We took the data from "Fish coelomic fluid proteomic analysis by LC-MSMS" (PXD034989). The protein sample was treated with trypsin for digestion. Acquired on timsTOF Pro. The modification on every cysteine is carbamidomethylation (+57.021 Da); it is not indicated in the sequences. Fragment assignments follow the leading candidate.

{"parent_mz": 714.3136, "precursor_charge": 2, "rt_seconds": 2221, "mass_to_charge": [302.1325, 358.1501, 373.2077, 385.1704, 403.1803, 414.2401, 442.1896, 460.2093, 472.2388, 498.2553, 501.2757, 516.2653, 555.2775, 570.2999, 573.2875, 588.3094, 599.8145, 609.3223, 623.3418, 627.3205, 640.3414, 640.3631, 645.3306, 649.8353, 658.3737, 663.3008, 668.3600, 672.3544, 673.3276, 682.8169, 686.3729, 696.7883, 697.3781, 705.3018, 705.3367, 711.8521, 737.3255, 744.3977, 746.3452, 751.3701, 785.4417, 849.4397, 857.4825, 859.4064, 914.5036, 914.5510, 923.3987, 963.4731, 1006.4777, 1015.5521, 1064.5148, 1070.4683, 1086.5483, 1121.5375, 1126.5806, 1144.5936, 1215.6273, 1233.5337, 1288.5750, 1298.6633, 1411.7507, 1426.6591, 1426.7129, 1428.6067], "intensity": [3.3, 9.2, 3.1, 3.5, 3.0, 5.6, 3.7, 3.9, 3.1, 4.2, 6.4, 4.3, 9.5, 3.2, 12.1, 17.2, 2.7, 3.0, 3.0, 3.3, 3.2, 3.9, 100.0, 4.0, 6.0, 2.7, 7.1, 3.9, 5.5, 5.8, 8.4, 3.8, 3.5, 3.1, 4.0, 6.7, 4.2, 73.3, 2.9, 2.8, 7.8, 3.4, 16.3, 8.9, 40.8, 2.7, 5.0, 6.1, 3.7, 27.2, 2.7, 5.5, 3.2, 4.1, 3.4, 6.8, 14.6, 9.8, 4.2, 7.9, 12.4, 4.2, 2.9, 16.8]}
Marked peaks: 737.3255 is y6+, 923.3987 is y7+ +W, 1070.4683 is y8+ +F, 1233.5337 is y9+ +Y, 358.1501 is b3+ +GHY, 673.3276 is y6-CH4SO+, 859.4064 is y7-CH4SO+, 1006.4777 is y8-CH4SO+, 705.3018 is prec-H2O++
ID: GHYFWVM[+15.9949]DSNR [strong]
Calculated mass: 1426.6088 Da
Explained intensity: 9%
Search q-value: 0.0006
Stretches of unproven order: G1-H2, V6-R11